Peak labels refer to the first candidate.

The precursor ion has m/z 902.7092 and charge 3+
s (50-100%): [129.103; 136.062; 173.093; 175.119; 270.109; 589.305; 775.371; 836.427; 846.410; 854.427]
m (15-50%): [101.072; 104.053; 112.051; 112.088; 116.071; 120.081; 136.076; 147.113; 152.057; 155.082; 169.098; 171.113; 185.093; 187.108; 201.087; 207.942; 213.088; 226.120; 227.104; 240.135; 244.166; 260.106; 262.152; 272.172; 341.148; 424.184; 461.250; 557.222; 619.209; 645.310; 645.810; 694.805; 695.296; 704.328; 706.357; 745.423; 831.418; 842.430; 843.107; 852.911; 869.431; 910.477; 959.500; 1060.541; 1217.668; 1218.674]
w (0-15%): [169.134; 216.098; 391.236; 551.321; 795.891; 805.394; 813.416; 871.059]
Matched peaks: 175.119 is y1 +R, 262.152 is y2 +S, 461.250 is y4 +AQ, 589.305 is y5 +Q, 704.328 is y6 +D, 775.371 is y7 +A, 846.410 is y8 +A, 959.500 is y9 +L, 1060.541 is y10 +T, 260.106 is b2 +MQ, 619.209 is b5 +EDD, 270.109 is int(PGD), 341.148 is int(PEN), 557.222 is int(PENTD), 101.072 is Imm-Q, 104.053 is Imm-M, 112.088 is Imm-R-17
Ranking:
1) MQEDDPENTDMPGDATLAADQAQSR	90%
Modifications: none; Elemental formula: C106H168N32O47S2; Theoretical neutral mass: 2705.1181 Da; Share of listed intensity explained: 34%; Cleavages seen: 11 of 24; Protein match: calcium/calmodulin-dependent protein kinase (camk-1, V5IQT6); Organism: Neurospora crassa

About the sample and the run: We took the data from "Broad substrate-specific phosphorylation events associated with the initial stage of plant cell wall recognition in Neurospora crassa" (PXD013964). The sample material stems from Neurospora crassa. Sample conditions: strain: FGSC 2489; genotype: wild type; medium: Vogel's salts, pre-grown on 2% sucrose; treatment: D-galacturonic acid + L-rhamnose; dose: 1 mM each; time: 2 minute; extract: IMAC phosphopeptide enrichment. Proteins were proteolysed with trypsin. Tandem mass spectra were obtained on Q Exactive.